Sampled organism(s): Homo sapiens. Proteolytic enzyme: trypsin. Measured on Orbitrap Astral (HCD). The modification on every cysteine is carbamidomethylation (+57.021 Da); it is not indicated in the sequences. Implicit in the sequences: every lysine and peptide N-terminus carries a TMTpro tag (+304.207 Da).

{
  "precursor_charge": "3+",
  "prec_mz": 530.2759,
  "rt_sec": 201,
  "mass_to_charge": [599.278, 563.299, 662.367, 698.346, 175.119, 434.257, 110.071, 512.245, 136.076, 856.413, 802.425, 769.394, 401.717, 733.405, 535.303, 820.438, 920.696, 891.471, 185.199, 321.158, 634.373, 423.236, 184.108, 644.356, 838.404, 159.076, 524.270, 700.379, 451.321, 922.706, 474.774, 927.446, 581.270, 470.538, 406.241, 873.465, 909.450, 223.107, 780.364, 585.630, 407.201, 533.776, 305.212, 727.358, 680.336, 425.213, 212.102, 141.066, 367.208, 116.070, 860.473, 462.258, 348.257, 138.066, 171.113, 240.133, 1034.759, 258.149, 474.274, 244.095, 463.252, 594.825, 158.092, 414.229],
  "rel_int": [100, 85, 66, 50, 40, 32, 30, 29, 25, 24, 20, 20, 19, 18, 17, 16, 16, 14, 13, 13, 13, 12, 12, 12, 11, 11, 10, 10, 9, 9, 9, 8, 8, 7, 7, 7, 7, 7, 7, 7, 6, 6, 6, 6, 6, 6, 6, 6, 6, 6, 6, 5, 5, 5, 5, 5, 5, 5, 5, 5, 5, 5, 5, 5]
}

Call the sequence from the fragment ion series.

With a charge of 3+, the precursor at m/z 530.2759 amounts to 1587.806 Da as a neutral molecule.

Reading the y ions from the C-terminus, with water plus a proton (19.018) as the start:
y1 175.119: +156.101 = R
y3 425.213: +250.094 = a gap (could be S + Y, in either order)
y4 512.245: +87.032 = S
y5 599.278: +87.033 = S
y6 698.346: +99.068 = V
y7 769.394: +71.048 = A
y8 856.413: +87.019 = S
y9 927.446: +71.033 = A
End of the y ladder to MH+: 661.37 = an unassigned stretch

b series, N-terminal residue first, counted from a proton (1.007):
b1 434.257: +433.250 = E with the terminal +304.21
b2 563.299: +129.042 = E
b3 662.367: +99.068 = V
b4 733.405: +71.038 = A
b5 820.438: +87.033 = S
b6 891.471: +71.033 = A

Partial sequence: EEVASAVSS{250.094}R.

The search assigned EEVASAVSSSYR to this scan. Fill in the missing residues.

250.094 = SY (calculated 250.095)
Total: 1587.807 Da calculated, 1587.806 Da from the precursor.

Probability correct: 0.99
Marked peaks:
Imm-Y	136.08
int(AS-H2O)	141.07
y(1)-NH3	158.09
int(AS)	159.08
int(VA)	171.11
y(1)	175.12
tag ion	305.21
y(2)-NH3	321.16
y(3)-H2O	407.20
y(3)	425.21
b(1)	434.26
y(4)	512.25
p-H2O³⁺	524.27
a(2)	535.30
b(2)	563.30
y(5)-H2O	581.27
y(5)	599.28
a(3)	634.37
b(3)-H2O	644.36
b(3)	662.37
y(6)-H2O	680.34
y(6)	698.35
b(4)	733.41
y(7)	769.39
b(5)-H2O	802.43
b(5)	820.44
y(8)-H2O	838.40
y(8)	856.41
b(6)-H2O	873.47
b(6)	891.47
y(9)-H2O	909.45
y(9)	927.45